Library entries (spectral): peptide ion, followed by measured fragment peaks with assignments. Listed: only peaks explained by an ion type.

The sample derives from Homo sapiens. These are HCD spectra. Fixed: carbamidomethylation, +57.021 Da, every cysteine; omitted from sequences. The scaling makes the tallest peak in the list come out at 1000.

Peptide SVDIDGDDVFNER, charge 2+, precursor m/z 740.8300
m=120.081 i=118 (Imm-F)
m=158.093 i=36 (y1-NH3)
m=159.113 i=1000 (a2)
m=175.119 i=239 (y1)
m=187.108 i=409 (b2)
m=201.123 i=410 (int(DI-CO))
m=215.103 i=47 (int(VD))
m=229.118 i=85 (int(DI))
m=244.093 i=53 (int(NE))
m=284.123 i=34 (b3-H2O)
m=288.083 i=42 (int(DGD))
m=302.134 i=441 (b3)
m=304.162 i=41 (y2)
m=344.146 i=32 (int(DID))
m=401.177 i=54 (y3-NH3)
m=403.110 i=57 (int(DGDD))
m=418.205 i=62 (y3)
m=565.273 i=156 (y4)
m=664.341 i=321 (y5)
m=779.368 i=227 (y6)
m=894.394 i=45 (y7)
m=951.416 i=350 (y8)
m=1048.438 i=32 (y9-H2O)
m=1049.414 i=37 (y9-NH3)
m=1066.443 i=362 (y9)
m=1179.529 i=77 (y10)
m=1294.555 i=96 (y11)
Confidence: near certain

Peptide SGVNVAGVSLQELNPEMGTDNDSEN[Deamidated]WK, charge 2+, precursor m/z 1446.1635
m=333.191 i=508 (y2)
m=440.220 i=71 (b5-NH3)
m=448.221 i=120 (y3)
m=457.240 i=62 (b5)
m=567.291 i=78 (b7-H2O)
m=568.273 i=137 (b7-NH3)
m=585.294 i=103 (b7)
m=664.290 i=121 (y5)
m=667.336 i=85 (b8-NH3)
m=684.370 i=392 (b8)
m=893.359 i=123 (y7)
m=1141.585 i=99 (b12)
m=1166.457 i=303 (y10)
m=1297.486 i=135 (y11)
m=1351.684 i=117 (b14-NH3)
m=1368.708 i=118 (b14)
m=1523.597 i=1000 (y13)
m=1637.661 i=247 (y14)
m=1990.808 i=108 (y17-NH3)
m=2207.900 i=132 (y19)
m=2364.009 i=207 (y21)
Confidence: near certain